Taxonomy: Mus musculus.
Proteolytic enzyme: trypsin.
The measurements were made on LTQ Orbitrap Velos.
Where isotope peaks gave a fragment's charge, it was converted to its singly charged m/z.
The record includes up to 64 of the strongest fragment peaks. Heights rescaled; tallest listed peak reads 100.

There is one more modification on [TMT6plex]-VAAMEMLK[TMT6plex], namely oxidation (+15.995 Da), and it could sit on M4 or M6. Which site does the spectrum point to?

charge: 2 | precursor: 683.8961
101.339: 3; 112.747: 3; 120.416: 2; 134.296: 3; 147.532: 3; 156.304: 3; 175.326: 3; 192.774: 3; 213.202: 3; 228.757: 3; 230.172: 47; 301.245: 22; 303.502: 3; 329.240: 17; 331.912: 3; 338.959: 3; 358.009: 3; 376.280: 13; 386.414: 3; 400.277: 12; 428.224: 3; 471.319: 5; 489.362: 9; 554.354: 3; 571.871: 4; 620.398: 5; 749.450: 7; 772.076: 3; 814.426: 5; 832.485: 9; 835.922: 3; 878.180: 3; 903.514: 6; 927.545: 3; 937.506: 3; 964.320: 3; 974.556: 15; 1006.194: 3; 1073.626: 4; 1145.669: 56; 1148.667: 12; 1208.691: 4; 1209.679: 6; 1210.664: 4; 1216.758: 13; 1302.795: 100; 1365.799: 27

M4 is the modified position, so the peptide reads [TMT6plex]-VAAM[Oxidation]EMLK[TMT6plex]. The assignment to M4 agrees with y3 at 620.398 and y4 at 749.450, while the assignment to M6 does not.

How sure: high, 99%
Fragment ions: 376.280 -> y1, 489.362 -> y2, 620.398 -> y3, 749.450 -> y4, 329.240 -> b1, 400.277 -> b2, 471.319 -> b3, 832.485 -> y5-CH4SO, 974.556 -> y7-CH4SO, 554.354 -> b4-CH4SO, 301.245 -> a1, 230.172 -> tag ion